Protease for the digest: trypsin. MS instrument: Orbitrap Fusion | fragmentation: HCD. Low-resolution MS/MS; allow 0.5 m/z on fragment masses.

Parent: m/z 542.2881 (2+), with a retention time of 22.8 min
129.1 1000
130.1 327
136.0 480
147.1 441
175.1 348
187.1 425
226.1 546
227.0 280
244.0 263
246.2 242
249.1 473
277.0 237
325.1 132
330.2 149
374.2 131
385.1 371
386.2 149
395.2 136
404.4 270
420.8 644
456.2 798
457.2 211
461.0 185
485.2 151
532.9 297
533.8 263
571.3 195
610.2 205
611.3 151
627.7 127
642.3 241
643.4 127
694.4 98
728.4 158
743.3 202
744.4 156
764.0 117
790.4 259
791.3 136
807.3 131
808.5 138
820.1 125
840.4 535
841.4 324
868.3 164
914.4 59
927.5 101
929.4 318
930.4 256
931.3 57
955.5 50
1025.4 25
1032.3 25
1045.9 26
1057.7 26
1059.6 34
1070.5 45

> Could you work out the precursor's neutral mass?
Result 1082.562 Da; calc: (m/z − 1.00728) × 2.

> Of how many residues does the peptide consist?
10 residues.

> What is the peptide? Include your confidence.
QDPTADPIVK [almost certain, 99%]

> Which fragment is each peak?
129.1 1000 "y1-H2O"
130.1 327 "n/a"
136.0 480 "n/a"
147.1 441 "y1"
175.1 348 "n/a"
187.1 425 "n/a"
226.1 546 "b2-H2O"
227.0 280 "n/a"
244.0 263 "b2"
246.2 242 "y2"
249.1 473 "n/a"
277.0 237 "n/a"
325.1 132 "n/a"
330.2 149 "n/a"
374.2 131 "n/a"
385.1 371 "n/a"
386.2 149 "n/a"
395.2 136 "n/a"
404.4 270 "n/a"
420.8 644 "y8^2+"
456.2 798 "y4"
457.2 211 "y4 13C"
461.0 185 "n/a"
485.2 151 "a5"
532.9 297 "n/a"
533.8 263 "n/a"
571.3 195 "y5"
610.2 205 "b6-H2O"
611.3 151 "n/a"
627.7 127 "n/a"
642.3 241 "y6"
643.4 127 "y6 13C"
694.4 98 "n/a"
728.4 158 "n/a"
743.3 202 "y7"
744.4 156 "n/a"
764.0 117 "n/a"
790.4 259 "n/a"
791.3 136 "n/a"
807.3 131 "n/a"
808.5 138 "n/a"
820.1 125 "n/a"
840.4 535 "y8"
841.4 324 "y8 13C"
868.3 164 "n/a"
914.4 59 "n/a"
927.5 101 "n/a"
929.4 318 "n/a"
930.4 256 "n/a"
931.3 57 "n/a"
955.5 50 "y9"
1025.4 25 "n/a"
1032.3 25 "n/a"
1045.9 26 "n/a"
1057.7 26 "n/a"
1059.6 34 "n/a"
1070.5 45 "n/a"

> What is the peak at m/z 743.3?
The signal at m/z 743.3 is annotated y7: the last 7 residues (TADPIVK), charge 1+.

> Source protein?
Heat shock 70 kDa protein 4 (hspa4.L, A0A1L8GXI4), residues 754 to 763; number of other genes with the same peptide: 2.

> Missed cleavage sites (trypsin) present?
Missed cleavages: none.